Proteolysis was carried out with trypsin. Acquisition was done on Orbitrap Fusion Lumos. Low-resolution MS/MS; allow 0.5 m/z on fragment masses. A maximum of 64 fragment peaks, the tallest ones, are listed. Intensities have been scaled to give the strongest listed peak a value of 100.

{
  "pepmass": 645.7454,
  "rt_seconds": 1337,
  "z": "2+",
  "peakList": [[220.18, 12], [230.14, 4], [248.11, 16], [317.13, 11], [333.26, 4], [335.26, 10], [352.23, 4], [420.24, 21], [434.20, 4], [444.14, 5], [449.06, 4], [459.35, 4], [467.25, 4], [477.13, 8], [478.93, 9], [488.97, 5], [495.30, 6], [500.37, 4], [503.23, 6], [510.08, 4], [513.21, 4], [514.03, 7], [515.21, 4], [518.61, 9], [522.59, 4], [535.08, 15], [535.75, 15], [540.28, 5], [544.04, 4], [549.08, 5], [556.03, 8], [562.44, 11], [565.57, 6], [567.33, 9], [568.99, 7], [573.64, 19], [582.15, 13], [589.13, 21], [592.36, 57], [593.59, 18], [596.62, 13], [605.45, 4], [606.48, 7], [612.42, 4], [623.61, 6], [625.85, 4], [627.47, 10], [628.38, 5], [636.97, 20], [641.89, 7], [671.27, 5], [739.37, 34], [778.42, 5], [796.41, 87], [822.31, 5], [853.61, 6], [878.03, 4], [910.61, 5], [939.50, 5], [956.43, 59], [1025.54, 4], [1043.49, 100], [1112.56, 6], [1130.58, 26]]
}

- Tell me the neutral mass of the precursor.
  It is 1289.476 Da, since (m/z − 1.00728) × 2 gives that value.

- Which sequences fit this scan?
  1) C(cam)SSC(cam)GFGDSASR, 99%

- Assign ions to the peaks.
  1043.49 y10+, 796.41 y8+, 956.43 y9+, 592.36 y6+, 739.37 y7+, 1130.58 y11+, 420.24 y4+, 636.97 parent-H2O++, 248.11 b2+, 220.18 a2+, 317.13 b3-H2O+, 335.26 b3+, 478.93 y9++, 477.13 b4-H2O+, 495.30 b4+, 1112.56 y11-H2O+, 939.50 y9-NH3+, 778.42 y8-H2O+, 671.27 a6+, 230.14 b2-H2O+, 1025.54 y10-H2O+, 467.25 a4+, 333.26 y3+

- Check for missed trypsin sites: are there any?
  Zero.

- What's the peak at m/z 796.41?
  Peak m/z 796.41 -> y8+: the last 8 residues (GFGDSASR), charge 1+.

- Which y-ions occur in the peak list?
  y3, y4, y6, y7, y8, y9, y10 and y11.

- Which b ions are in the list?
  b2, b3 and b4.